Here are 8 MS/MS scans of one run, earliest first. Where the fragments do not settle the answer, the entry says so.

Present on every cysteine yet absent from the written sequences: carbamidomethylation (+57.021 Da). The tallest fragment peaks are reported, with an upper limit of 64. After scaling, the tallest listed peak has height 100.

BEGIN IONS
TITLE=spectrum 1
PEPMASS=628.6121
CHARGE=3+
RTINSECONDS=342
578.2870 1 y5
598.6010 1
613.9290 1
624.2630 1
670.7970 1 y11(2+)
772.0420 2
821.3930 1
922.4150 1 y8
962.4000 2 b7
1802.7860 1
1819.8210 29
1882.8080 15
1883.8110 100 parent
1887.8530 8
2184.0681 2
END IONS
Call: REEEM[Oxidation]RDTNESTNTR 60%

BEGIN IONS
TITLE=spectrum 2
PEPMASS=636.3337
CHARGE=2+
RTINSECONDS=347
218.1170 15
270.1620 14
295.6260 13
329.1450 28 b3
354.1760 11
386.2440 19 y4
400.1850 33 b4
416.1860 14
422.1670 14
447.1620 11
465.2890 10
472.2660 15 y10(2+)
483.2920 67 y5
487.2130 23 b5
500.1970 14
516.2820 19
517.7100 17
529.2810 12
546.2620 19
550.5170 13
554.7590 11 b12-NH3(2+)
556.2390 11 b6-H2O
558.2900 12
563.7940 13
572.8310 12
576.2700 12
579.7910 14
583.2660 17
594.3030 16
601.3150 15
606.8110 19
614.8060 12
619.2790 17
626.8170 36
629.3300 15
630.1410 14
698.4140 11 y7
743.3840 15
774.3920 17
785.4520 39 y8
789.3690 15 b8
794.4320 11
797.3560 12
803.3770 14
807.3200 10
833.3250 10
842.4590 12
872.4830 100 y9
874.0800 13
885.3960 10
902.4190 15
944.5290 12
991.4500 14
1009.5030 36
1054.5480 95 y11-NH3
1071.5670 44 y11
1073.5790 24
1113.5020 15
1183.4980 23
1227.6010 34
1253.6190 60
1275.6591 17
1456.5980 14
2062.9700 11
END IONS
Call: AEQASSSKPPAAK 99%

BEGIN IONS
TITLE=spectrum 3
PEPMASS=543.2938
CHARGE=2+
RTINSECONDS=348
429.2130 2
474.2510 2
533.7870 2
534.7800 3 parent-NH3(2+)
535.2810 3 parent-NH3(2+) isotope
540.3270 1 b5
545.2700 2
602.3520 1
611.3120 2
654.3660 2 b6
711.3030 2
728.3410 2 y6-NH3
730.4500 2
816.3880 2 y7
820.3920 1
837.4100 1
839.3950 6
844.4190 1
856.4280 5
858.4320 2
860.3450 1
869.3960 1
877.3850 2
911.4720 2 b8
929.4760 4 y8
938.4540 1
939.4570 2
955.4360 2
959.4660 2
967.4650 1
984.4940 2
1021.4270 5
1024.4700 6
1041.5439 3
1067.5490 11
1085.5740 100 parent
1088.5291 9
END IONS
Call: RLAAQNQER 90%

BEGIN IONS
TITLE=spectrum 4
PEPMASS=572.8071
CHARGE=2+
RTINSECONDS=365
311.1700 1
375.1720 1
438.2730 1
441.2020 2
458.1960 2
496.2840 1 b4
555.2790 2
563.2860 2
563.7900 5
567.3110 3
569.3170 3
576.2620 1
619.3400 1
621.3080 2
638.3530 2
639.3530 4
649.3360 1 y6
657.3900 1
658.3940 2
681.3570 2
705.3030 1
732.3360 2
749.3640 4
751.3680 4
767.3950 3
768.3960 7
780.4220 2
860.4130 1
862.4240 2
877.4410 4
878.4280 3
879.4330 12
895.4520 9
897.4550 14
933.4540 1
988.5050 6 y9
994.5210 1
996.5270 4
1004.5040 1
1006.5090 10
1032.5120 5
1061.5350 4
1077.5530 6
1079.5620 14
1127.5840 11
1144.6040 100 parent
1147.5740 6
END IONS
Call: RPLEATQSSR 60%
Probably mixed in: M[Oxidation]VQEAEKYK, charge 2, m/z 571.28; its peaks: b3 375.1720; y3 438.2730; y4 567.3110; y5 638.3530; y6 767.3950; y7 895.4520; y8 994.5210

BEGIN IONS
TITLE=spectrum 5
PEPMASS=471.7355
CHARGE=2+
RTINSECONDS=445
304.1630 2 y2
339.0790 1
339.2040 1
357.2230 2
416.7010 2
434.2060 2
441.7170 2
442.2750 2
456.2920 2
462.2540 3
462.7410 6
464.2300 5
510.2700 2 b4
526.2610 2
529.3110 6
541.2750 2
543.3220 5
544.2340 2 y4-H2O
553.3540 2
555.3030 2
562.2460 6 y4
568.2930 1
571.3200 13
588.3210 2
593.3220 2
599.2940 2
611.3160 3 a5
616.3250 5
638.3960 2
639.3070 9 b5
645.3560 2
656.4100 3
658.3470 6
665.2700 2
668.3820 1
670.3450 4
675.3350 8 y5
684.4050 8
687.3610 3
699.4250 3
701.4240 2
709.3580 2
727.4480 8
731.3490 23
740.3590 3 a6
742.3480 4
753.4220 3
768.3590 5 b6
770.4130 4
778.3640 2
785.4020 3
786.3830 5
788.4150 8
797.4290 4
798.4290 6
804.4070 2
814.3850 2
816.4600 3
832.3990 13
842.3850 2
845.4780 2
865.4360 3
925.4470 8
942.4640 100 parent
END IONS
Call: [Gln->pyro-Glu]-QRLEEER 90%

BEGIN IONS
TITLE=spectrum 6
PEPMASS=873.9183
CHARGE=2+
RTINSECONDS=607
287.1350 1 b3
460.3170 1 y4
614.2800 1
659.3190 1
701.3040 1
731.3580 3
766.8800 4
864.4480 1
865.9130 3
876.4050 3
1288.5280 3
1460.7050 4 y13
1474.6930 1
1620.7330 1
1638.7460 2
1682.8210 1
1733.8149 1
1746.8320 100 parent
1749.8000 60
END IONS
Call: SQAPCANKDEADLISK 60%

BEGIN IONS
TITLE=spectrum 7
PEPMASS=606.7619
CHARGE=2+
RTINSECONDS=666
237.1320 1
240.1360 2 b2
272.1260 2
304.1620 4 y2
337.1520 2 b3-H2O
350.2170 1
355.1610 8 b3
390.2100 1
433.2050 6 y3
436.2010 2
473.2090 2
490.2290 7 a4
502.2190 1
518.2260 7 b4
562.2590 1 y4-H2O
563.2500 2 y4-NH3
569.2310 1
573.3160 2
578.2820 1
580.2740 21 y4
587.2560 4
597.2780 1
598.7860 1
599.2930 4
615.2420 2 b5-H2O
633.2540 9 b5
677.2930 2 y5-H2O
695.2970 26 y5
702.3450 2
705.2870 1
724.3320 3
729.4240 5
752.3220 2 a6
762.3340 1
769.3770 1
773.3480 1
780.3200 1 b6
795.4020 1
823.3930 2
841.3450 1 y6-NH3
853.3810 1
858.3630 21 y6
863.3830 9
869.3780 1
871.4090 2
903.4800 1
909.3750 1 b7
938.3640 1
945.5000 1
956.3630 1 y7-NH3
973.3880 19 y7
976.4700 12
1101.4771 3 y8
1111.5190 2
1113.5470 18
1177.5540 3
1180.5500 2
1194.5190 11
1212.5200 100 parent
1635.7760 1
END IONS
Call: [Gln->pyro-Glu]-QKDYDFEER 99%

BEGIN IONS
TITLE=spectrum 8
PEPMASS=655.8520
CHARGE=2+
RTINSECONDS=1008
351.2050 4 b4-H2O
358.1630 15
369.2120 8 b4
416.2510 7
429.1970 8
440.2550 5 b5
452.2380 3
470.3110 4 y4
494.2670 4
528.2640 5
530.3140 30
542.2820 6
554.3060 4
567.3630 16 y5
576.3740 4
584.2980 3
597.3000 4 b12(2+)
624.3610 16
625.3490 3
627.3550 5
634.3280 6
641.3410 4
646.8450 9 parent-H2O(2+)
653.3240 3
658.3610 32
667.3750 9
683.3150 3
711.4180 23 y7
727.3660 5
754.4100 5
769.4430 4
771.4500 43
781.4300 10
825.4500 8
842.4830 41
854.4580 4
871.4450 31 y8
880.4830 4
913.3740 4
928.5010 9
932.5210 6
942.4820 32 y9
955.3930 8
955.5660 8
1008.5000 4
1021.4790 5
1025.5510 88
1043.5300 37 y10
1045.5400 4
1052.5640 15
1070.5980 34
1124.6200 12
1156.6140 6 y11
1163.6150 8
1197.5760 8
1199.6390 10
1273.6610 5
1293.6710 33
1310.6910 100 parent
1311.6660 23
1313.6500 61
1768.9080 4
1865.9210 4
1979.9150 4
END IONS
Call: GPLTACSGPPVRV 99%

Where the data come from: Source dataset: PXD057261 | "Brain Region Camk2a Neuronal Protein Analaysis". Derived from Mus musculus. Camk2a+ excitatory neurons in mice were labelled in vivo with a cell-type-specific BONCAT tool (mutant PheRS expressed under Camk2a-Cre), brain regions were dissected, and labelled nascent proteins were enriched and analysed by LC-MS. These runs compare cortex from a BONCAT transgenic mouse with a wild-type background control to identify labelled neuronal proteins. Recorded for this sample: extract: BONCAT-labelled protein enrichment (DBCO beads). Proteins were digested with trypsin. The mass spectrometer was timsTOF Pro.